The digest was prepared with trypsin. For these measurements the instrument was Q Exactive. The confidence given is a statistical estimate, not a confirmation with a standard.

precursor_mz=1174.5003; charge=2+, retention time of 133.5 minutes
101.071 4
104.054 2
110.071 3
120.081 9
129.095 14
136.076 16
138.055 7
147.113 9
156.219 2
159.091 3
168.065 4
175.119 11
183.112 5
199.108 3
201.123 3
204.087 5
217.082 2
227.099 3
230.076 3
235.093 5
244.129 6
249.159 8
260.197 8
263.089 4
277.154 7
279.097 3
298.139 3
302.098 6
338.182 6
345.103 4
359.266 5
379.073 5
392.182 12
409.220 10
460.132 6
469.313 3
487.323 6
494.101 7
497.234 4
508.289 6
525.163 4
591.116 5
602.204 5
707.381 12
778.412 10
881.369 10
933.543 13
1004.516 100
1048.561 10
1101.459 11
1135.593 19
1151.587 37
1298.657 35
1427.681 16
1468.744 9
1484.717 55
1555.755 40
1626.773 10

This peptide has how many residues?
Residue count: 22.

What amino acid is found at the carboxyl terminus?
Arginine, R.

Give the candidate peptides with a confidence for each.
LC[Methylthio]GGDDDAAGEFFPEAAQVAYR, probability 99%

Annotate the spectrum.
- 175.119: y1
- 338.182: y2
- 409.220: y3
- 508.289: y4
- 707.381: y6
- 778.412: y7
- 1004.516: y9
- 1151.587: y10
- 1298.657: y11
- 1427.681: y12
- 1484.717: y13
- 1555.755: y14
- 1626.773: y15
- 263.089: b2
- 302.098: b3-H2O
- 235.093: a2
- 230.076: internal GGD
- 298.139: internal PEA
- 345.103: internal GGDD
- 379.073: internal C[Methylthio]GGD
- 497.234: internal PEAAQ
- 101.071: Imm-Q
- 120.081: Imm-F
- 136.076: Imm-Y